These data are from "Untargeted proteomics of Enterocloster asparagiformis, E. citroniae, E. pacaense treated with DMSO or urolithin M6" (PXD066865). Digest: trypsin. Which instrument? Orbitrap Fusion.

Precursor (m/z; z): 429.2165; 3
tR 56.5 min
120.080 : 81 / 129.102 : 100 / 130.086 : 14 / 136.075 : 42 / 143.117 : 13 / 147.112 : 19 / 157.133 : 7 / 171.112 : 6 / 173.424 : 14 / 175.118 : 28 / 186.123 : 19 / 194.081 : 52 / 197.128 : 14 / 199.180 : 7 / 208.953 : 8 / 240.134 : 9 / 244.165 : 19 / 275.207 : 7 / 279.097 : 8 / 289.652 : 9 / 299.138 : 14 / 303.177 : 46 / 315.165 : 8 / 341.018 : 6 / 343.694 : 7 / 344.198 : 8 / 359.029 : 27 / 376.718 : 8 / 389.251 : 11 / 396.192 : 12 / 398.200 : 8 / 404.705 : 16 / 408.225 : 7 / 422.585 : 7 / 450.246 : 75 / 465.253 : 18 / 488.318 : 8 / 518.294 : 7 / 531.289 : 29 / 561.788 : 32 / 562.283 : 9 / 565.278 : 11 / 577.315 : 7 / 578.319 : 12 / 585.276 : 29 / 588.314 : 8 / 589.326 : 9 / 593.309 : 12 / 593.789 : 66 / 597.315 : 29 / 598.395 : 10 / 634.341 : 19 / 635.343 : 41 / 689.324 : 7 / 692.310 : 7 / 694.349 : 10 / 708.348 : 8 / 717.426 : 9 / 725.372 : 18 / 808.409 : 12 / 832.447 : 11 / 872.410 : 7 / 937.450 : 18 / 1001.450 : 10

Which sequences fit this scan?
VGKEM[Oxidation]QFFGAR (prob. 99%)

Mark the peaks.
120.080 imm F
129.102 a2
175.118 y1
186.123 internal-GK
303.177 y3
315.165 internal-GKE
396.192 y10^3
450.246 y4
561.788 y10-64^2
565.278 y9^2
585.276 y10-17^2
593.789 y10^2
597.315 y5
689.324 b6
708.348 y6-17
725.372 y6
808.409 y7-64
872.410 y7
937.450 y8-64
1001.450 y8